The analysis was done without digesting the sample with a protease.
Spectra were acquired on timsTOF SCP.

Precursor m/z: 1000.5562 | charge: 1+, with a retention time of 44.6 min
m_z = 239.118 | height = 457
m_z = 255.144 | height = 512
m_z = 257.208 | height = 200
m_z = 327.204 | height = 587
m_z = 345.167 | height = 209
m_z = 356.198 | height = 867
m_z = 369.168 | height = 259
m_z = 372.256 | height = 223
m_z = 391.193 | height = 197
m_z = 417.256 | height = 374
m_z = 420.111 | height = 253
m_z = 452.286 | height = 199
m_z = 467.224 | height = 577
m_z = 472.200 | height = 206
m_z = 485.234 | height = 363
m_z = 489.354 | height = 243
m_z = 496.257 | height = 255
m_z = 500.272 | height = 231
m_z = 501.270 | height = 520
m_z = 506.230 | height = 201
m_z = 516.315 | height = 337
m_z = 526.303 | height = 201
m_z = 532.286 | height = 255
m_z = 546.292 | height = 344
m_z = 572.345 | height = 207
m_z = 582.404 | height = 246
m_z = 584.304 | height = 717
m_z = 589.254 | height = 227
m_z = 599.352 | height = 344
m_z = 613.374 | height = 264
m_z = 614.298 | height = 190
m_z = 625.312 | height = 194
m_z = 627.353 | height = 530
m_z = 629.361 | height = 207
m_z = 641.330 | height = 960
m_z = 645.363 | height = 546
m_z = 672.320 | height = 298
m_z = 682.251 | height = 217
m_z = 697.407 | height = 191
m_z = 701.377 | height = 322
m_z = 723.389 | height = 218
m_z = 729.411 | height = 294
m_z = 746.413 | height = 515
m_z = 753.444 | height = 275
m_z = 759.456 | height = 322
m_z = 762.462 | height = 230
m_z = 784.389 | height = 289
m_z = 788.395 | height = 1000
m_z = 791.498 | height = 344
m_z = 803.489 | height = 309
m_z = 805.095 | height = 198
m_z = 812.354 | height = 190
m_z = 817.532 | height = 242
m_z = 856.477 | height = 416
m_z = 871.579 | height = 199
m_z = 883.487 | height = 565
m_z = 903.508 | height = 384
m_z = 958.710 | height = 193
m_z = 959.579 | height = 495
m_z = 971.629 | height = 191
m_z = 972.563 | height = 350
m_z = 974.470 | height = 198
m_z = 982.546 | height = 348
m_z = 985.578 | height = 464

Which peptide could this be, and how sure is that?
VLFGVETHV [99%]

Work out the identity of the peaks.
255.14,y2
356.20,y3
485.23,y4
584.30,y5
641.33,y6
788.40,y7
417.26,b4
516.32,b5
645.36,b6
746.41,b7
883.49,b8
467.22,y4-H2O
627.35,b6-H2O
982.55,precursor-H2O

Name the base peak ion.
It is y7 at m/z 788.395: the last 7 residues (FGVETHV), charge 1+.